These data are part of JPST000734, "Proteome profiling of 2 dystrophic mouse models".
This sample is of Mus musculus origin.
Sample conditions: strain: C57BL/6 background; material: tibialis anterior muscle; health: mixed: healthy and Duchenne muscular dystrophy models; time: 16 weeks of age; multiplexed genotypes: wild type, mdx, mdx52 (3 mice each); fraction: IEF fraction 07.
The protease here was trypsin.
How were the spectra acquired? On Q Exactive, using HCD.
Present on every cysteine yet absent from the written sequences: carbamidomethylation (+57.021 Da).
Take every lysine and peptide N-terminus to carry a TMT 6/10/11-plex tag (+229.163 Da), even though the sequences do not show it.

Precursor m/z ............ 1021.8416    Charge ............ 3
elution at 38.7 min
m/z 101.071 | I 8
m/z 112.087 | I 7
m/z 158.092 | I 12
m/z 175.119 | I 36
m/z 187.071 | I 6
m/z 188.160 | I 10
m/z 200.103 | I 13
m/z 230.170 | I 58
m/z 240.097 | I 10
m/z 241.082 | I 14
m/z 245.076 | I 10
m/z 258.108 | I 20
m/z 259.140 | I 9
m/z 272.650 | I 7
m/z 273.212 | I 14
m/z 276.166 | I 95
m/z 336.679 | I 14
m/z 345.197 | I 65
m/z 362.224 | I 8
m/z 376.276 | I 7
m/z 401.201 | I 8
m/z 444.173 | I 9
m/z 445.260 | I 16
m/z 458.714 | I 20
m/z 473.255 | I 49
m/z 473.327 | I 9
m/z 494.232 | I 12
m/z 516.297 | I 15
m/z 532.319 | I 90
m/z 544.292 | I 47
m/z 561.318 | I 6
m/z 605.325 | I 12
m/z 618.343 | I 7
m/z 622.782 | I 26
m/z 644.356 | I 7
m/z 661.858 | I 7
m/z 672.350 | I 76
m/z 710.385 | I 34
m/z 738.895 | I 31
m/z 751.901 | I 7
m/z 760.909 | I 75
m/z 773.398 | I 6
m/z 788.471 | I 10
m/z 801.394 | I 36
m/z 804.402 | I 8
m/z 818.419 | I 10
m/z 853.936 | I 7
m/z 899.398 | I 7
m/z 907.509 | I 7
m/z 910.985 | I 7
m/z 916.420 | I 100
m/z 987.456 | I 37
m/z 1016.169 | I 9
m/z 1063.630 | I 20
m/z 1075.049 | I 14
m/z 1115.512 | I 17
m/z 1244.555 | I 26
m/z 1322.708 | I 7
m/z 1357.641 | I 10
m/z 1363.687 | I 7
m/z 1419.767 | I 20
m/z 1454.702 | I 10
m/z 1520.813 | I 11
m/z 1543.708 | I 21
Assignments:
- y1 +R, 175.119
- y2 +T, 276.166
- y5 +SLE, 605.325
- y7 +KT, 1063.630
- y7++, 532.319
- y9++ +GD, 618.343
- y10 +S, 1322.708
- y10++, 661.858
- y11 +P, 1419.767
- y11++, 710.385
- y12 +T, 1520.813
- y12++, 760.909
- y13++ +D, 818.419
- y14++ +A, 853.936
- b1 +D, 345.197
- b2 +Q, 473.255
- b3 +A, 544.292
- b4 +Q, 672.350
- b5 +E, 801.394
- b6 +D, 916.420
- b7 +A, 987.456
- b8 +Q, 1115.512
- b9 +E, 1244.555
- b10 +I, 1357.641
- b12 +AD, 1543.708
- y1-NH3, 158.092
- y2-NH3, 259.140
- y12-H2O++, 751.901
- b6-NH3, 899.398
- a2, 445.260
- a3, 516.297
- a4, 644.356
- a5, 773.398
- precursor-NH3+++, 1016.169
- int(DA), 187.071
- int(QA), 200.103
- int(QE-H2O), 240.097
- int(ED), 245.076
- int(QE), 258.108
- int(IADT), 401.201
- int(AQED), 444.173
- Q immonium, 101.071
- R-NH3 immonium, 112.087
- intact tag, 230.170
Candidates:
* DQAQEDAQEIADTPSGDKTSLETR - confident
Modified residues: only the fixed ones
Theoretical neutral mass: 3062.5046 Da
Protein match: Annexin (Anxa6, F8WIT2)
Protein positions: 517-540